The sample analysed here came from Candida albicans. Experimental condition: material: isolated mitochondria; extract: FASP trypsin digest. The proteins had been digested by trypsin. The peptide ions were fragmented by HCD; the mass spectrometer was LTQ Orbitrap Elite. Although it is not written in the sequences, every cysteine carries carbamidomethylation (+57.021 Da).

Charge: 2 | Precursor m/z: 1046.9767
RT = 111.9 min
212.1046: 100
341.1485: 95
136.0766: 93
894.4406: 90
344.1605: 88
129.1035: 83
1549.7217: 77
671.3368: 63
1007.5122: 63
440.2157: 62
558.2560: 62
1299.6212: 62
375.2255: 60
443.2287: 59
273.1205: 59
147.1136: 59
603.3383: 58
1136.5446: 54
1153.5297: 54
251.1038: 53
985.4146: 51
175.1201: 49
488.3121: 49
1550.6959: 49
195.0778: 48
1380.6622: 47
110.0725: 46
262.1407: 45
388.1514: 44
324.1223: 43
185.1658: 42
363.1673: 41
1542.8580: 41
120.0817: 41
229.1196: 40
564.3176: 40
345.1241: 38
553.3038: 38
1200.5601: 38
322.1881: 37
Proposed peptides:
#1 CPSAQSYYELGASDLEFR, 0.99
Modifications: only the fixed ones | Elemental formula: C91H133N23O32S | Calculated mass: 2091.9208 Da | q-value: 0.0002 | Protein: Elongation factor 3 (CEF3, P25997) | Residues: 637-654 | Precursor neutral mass: 2091.939 Da
Annotated peaks:
- 136.0766: imm Y
- 894.4406: y8
- 1549.7217: y13
- 1007.5122: y9
- 1299.6212: y11
- 1136.5446: y10
- 175.1201: y1
- 120.0817: imm F
- 564.3176: y4
- 345.1241: b3
- 322.1881: y2